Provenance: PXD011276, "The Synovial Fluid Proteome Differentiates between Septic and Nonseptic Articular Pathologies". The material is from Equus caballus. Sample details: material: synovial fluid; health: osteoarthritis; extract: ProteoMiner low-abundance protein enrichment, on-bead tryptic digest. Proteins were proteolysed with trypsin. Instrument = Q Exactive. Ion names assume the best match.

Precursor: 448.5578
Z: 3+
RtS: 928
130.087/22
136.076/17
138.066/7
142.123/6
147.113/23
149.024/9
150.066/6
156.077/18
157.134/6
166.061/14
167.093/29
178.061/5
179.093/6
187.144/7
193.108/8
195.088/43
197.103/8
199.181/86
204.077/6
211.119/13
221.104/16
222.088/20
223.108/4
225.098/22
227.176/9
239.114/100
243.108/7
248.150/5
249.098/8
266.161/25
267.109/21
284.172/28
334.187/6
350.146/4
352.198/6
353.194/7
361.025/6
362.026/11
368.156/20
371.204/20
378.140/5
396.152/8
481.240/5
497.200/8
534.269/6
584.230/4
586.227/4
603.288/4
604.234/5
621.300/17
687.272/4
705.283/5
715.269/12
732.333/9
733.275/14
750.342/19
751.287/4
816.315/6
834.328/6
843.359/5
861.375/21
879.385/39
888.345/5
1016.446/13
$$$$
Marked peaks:
130.087 y1-NH3+
136.076 imm Y
147.113 y1+
199.181 a2+
227.176 b2+
266.161 y2-H2O+
284.172 y2+
334.187 internal-ITH-H2O
350.146 internal-THE-H2O
352.198 internal-ITH
353.194 y3-H2O+
368.156 internal-THE
371.204 y3+
378.140 internal-HEE-H2O
396.152 internal-HEE
481.240 internal-ITHE
497.200 internal-THEE
534.269 y4+
603.288 y5-H2O+
621.300 y5+
732.333 y6-H2O+
750.342 y6+
861.375 y7-H2O+
879.385 y7+
1016.446 y8+
Suggested sequence: LITHEESYSHK
P(correct): 0.99
Other candidates: n/a
Formula: C59H90N16O20; Monoisotopic mass: 1342.6517 Da; Intensity explained: 47%; From protein: Complement factor H (CFH, F7E3H8); Organism: Equus caballus; Order not shown by the fragments: none